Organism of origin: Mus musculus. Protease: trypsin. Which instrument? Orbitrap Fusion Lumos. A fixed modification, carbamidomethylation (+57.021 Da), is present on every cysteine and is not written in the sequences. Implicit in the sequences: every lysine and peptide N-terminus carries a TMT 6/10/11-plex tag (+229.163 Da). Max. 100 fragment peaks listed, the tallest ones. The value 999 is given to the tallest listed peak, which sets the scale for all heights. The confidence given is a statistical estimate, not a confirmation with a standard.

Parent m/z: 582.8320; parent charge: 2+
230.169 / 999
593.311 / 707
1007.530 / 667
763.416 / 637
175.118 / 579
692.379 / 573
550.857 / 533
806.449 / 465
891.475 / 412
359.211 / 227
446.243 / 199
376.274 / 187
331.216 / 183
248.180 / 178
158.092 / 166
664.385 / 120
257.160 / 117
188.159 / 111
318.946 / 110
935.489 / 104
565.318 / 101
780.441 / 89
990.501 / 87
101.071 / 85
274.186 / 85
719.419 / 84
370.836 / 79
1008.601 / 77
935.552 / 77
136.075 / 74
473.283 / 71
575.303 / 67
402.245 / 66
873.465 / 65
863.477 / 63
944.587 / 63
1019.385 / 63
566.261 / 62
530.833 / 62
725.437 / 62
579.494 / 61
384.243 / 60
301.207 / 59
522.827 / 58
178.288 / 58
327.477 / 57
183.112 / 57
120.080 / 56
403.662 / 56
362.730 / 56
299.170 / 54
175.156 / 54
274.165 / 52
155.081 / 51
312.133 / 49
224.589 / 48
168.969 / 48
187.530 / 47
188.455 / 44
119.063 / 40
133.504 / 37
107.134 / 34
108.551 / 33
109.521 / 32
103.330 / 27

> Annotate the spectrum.
- Imm-Q, 101.071
- Imm-F, 120.080
- y1-NH3, 158.092
- y1, 175.118
- cleaved tag, 230.169
- y2-NH3, 257.160
- y2, 274.186
- internal-VAQ, 299.170
- a1, 331.216
- b1, 359.211
- y3, 402.245
- b2, 446.243
- y4, 473.283
- a3, 565.318
- b3-H2O, 575.303
- b3, 593.311
- a4, 664.385
- b4, 692.379
- y6, 719.419
- b5, 763.416
- y7, 806.449
- a6, 863.477
- b6-H2O, 873.465
- b6, 891.475

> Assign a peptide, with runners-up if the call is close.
{"ESFVAQVR": 0.99}

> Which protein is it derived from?
Serine/threonine-protein kinase WNK1 (Wnk1, P83741), residues 1170 to 1177.